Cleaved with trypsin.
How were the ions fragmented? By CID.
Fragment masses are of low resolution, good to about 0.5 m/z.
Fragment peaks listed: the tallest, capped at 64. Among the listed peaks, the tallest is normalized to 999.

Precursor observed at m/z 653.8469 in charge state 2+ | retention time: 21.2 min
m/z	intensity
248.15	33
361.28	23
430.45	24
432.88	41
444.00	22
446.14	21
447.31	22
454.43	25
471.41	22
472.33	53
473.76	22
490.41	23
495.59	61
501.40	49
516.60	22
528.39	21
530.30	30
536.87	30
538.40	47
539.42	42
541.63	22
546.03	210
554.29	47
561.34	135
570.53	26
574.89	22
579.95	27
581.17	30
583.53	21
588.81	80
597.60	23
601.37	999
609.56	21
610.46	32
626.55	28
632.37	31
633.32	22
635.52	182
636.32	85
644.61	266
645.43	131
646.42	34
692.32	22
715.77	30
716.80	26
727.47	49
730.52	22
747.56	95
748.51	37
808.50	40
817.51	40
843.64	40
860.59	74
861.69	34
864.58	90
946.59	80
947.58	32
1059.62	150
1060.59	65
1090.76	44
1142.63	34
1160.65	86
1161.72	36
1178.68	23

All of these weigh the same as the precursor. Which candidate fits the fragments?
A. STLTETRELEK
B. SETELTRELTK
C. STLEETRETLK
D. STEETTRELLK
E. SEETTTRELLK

B
The counts of b and y ions that match are 5 for A, 19 for B, 10 for C, 7 for D and 8 for E.

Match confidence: 0.99
Assignments: y2 at 248.15 | y3 at 361.28 | b4 at 447.31 | y4-H2O at 472.33 | y4 at 490.41 | y9++ at 546.03 | y10-H2O++ at 601.37 | y10++ at 610.46 | y6-NH3 at 730.52 | y6 at 747.56 | y6 M+1 at 748.51 | b7 at 817.51 | y7-NH3 at 843.64 | y7 at 860.59 | y7 M+1 at 861.69 | b8 at 946.59 | b8 M+1 at 947.58 | b9 at 1059.62 | b9 M+1 at 1060.59 | y9 at 1090.76 | b10-H2O at 1142.63 | b10 at 1160.65 | b10 M+1 at 1161.72